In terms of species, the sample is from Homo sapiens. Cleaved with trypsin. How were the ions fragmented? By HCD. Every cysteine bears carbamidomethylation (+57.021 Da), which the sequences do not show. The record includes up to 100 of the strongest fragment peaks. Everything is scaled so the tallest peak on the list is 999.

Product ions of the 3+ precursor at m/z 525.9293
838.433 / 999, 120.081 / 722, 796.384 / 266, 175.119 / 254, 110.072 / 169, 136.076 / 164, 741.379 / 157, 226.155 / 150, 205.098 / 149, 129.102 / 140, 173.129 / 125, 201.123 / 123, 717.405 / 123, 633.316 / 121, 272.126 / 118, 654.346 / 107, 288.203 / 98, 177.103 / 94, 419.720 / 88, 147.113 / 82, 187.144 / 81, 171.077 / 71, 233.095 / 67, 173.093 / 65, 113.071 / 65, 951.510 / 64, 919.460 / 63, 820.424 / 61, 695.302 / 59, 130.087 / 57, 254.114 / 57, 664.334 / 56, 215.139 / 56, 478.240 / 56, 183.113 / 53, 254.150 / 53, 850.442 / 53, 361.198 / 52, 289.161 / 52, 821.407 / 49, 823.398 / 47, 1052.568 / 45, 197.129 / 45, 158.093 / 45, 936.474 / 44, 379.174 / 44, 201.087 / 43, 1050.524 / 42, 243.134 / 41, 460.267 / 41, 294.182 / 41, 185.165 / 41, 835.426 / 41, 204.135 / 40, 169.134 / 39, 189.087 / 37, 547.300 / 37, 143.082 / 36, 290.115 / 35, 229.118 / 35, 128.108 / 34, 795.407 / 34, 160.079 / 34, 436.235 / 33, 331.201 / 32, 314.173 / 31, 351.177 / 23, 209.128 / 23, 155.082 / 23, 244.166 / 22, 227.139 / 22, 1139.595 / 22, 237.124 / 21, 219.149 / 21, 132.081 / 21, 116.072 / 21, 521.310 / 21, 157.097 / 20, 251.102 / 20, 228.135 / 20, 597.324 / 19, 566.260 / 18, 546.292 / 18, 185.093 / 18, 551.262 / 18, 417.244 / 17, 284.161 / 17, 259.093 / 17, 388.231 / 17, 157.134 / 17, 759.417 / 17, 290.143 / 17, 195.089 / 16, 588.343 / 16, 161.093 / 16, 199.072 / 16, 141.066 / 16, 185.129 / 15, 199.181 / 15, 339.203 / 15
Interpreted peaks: 175.119 is y1 +R, 361.198 is y2 +W, 460.267 is y3 +V, 597.324 is y4 +H, 654.346 is y5 +G, 741.379 is y6 +S, 838.433 is y7 +P, 419.720 is y7(2+), 951.510 is y8 +I, 1052.568 is y9 +T, 1139.595 is y10 +S, 205.098 is b2 +FG, 158.093 is y1-NH3, 820.424 is y7-H2O, 821.407 is y7-NH3, 177.103 is a2, 157.097 is int(PS-CO), 161.093 is int(TS-CO), 171.077 is int(TS-H2O), 185.093 is int(PS), 187.144 is int(TI-CO), 189.087 is int(TS), 195.089 is int(GH), 197.129 is int(TI-H2O), 215.139 is int(TI), 233.095 is int(MT), 290.115 is int(GMT), 379.174 is int(PSGH), 478.240 is int(PSGHV), 110.072 is imm H, 120.081 is imm F
Likeliest peptide: FGMTSTIPSGHVWR (99%)
Mods: none
Elemental formula: C71H106N20O19S
Error: -0.2 ppm
Bonds covered: 11 of 13
Source protein: NXPE family member 4 (NXPE4, Q6UWF7)
Protein's organism: Homo sapiens
Precursor neutral mass: 1574.766 Da
Order taken from the database: F1-G2, M3-T4